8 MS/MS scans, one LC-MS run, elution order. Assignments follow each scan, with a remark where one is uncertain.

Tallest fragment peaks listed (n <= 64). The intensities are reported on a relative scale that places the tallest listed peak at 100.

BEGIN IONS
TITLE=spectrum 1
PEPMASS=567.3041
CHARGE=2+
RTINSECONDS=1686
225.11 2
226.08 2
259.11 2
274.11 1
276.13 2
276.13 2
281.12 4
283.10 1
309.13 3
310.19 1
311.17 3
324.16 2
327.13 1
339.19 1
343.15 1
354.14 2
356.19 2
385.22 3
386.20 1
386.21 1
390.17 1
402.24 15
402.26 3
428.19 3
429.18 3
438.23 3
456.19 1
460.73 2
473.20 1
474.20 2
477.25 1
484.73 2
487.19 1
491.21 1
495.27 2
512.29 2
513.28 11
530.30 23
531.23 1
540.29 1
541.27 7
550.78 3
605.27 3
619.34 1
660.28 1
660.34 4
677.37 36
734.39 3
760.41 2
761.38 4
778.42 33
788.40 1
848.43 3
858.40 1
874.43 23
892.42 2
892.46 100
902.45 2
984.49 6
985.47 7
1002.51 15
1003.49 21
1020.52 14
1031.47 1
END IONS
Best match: IQNTFQGGIR (secure)
Share of listed intensity explained: 75%
Residues the ladder does not order: G7-R10
Fragment annotation:
276.13 → int. FQ
339.19 → y6++
356.19 → b3
385.22 → y4-NH3
402.24 → y4
513.28 → y5-NH3
530.30 → y5
660.34 → y6-NH3
677.37 → y6
760.41 → y7-H2O
761.38 → y7-NH3
778.42 → y7
874.43 → y8-H2O
892.46 → y8
1002.51 → y9-H2O
1003.49 → y9-NH3
1020.52 → y9

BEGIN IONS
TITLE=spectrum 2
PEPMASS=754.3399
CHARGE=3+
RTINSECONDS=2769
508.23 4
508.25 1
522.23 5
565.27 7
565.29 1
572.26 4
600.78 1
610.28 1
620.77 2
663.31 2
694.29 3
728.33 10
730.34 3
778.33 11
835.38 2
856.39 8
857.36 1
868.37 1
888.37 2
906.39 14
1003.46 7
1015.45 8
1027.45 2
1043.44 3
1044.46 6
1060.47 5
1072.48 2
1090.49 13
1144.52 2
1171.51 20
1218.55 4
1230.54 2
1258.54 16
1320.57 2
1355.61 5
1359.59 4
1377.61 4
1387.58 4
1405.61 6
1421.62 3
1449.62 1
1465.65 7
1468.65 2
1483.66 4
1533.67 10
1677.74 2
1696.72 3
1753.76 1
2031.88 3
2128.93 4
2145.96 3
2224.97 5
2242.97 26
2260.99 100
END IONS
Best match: DIYRDDQHQSFQYGFGER (secure)
Share of listed intensity explained: 79%
Residues the ladder does not order: I2-R4, F15-R18
Fragment annotation:
508.25 → y4
522.23 → b8++
565.27 → y5
600.78 → y10-H2O++
620.77 → b10-H2O++
663.31 → b5
694.29 → b11-H2O++
728.33 → y6
778.33 → b6
856.39 → y7
857.36 → y14++
868.37 → b14-H2O++
888.37 → b7-H2O
906.39 → b7
1003.46 → y8
1015.45 → a8
1043.44 → b8
1072.48 → y9-H2O
1090.49 → y9
1171.51 → b9
1218.55 → y10
1230.54 → a10
1258.54 → b10
1355.61 → y11
1377.61 → a11
1387.58 → b11-H2O
1405.61 → b11
1465.65 → y12-H2O
1483.66 → y12
1533.67 → b12
1696.72 → b13
1753.76 → b14
2128.93 → y17-NH3
2145.96 → y17
2260.99 → prec

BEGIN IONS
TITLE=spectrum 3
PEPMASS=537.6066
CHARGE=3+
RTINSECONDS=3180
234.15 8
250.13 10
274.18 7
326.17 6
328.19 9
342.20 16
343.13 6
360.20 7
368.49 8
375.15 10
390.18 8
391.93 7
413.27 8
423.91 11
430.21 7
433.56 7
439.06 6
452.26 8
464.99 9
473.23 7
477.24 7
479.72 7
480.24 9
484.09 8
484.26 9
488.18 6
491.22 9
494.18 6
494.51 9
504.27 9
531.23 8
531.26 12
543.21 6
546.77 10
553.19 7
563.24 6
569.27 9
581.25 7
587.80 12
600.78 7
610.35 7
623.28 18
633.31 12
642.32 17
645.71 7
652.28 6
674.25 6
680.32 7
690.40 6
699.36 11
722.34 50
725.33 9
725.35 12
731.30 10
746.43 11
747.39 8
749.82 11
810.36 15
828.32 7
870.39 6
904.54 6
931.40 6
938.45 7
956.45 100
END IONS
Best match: VDLIDVPHVC(cam)SAASK (probable)
Share of listed intensity explained: 35%
Residues the ladder does not order: V1-L3, I4-V6, C10-A13, S14-K15
Fragment annotation:
234.15 → y2
328.19 → b3
430.21 → y8++
581.25 → int. PHVC(cam)S
623.28 → y6
633.31 → y12-H2O++
642.32 → y12++
652.28 → int. PHVC(cam)SA
722.34 → y7
938.45 → y9-H2O
956.45 → y9

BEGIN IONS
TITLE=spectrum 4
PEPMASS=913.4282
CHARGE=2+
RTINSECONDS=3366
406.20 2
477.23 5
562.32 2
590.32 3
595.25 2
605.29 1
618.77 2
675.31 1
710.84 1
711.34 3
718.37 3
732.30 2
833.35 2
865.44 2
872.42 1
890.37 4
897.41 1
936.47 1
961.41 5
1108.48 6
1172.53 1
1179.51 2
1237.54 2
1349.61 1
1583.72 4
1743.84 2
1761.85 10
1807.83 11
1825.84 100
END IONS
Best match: ELYALGAFAGTHTM(ox)DGR (secure)
Share of listed intensity explained: 84%
Residues the ladder does not order: E1-L2, T13-R17
Fragment annotation:
406.20 → b3
477.23 → b4
562.32 → a5
590.32 → b5
595.25 → y5
618.77 → y12++
675.31 → y13++
710.84 → y14++
718.37 → b7
732.30 → y6
833.35 → y7
865.44 → b8
890.37 → y8
897.41 → y9-CH4SO
936.47 → b9
961.41 → y9
1108.48 → y10
1172.53 → y12-CH4SO
1179.51 → y11
1349.61 → y13
1583.72 → y15
1825.84 → prec

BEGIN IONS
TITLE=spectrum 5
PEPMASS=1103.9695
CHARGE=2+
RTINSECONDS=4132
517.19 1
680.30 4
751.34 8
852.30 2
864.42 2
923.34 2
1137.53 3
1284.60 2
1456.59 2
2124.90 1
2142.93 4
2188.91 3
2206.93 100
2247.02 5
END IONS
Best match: GADSDASM(ox)TAFC(cam)LIAM(ox)QETR (probable)
Share of listed intensity explained: 91%
Residues the ladder does not order: G1-A6, S7-T9, C12-L13, M16-R20
Fragment annotation:
517.19 → b6
680.30 → y5
751.34 → y6
852.30 → b9
864.42 → y7
923.34 → b10
1137.53 → y9
1284.60 → y10
1456.59 → b14
2206.93 → prec

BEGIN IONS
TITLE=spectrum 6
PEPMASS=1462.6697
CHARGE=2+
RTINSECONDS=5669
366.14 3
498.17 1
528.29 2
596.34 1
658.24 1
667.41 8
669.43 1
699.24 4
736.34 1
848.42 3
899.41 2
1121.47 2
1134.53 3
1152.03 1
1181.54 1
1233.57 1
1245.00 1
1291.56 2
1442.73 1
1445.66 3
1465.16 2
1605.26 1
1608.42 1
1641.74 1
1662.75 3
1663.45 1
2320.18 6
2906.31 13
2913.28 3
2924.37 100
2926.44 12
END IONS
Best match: VIILNNWEMC(cam)ADM(ox)LATFEETPDPAK (outside chance); else VIILNNWEM(ox)C(cam)ADMLATFEETPDPAK (outside chance)
Fragment annotation for the leading candidate:
667.41 → b6
1134.53 → y10
1291.56 → y22-NH3++
2924.37 → prec

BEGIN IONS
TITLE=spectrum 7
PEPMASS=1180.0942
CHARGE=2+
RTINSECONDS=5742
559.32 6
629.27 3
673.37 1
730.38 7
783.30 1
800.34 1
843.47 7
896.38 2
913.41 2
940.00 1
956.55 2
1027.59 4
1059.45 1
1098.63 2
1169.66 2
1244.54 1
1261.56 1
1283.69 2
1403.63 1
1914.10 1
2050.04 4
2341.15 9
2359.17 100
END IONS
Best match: YFGNFGNLYNAAAILGNPMIAK (secure)
Share of listed intensity explained: 91%
Residues the ladder does not order: Y1-F5, G6-N7, P18-K22
Fragment annotation:
559.32 → y5
629.27 → b5
673.37 → y6
730.38 → y7
783.30 → b7-NH3
800.34 → b7
843.47 → y8
896.38 → b8-NH3
913.41 → b8
956.55 → y9
1027.59 → y10
1059.45 → b9-NH3
1098.63 → y11
1169.66 → y12
1244.54 → b11-NH3
1261.56 → b11
1283.69 → y13
1403.63 → b13
2359.17 → prec

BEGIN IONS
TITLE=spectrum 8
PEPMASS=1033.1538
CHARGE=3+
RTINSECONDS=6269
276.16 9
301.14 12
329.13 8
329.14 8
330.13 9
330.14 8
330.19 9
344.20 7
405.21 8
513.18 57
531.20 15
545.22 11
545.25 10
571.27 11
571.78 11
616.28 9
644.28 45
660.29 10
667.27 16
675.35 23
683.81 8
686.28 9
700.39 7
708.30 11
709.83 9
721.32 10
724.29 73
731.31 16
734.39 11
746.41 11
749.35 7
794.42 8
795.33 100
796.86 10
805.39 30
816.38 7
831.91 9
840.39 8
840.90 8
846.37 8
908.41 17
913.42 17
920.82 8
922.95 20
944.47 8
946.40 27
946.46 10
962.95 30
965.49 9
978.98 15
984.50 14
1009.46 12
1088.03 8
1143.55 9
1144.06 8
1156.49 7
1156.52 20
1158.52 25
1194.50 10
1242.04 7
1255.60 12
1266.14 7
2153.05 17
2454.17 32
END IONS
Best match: ESISNLSNTYTTALLAYVFTLAGDM(ox)ETR (probable)
Share of listed intensity explained: 32%
Residues the ladder does not order: E1-L6, S7-T11, T12-A16, D24-M25, T27-R28
Fragment annotation:
276.16 → y2
405.21 → y3
660.29 → y6-CH4SO
667.27 → y5
709.83 → y12++
724.29 → y6
795.33 → y7
908.41 → y8
944.47 → y17++
1009.46 → y9
1156.52 → y10
1255.60 → y11
2454.17 → y22

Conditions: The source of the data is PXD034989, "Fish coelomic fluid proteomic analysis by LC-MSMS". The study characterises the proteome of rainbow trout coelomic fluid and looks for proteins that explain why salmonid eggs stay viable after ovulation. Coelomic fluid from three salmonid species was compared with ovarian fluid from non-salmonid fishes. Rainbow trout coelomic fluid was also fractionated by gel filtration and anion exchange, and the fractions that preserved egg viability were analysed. Proteins were subjected to digestion with trypsin. The mass spectrometer used for acquisition was timsTOF Pro.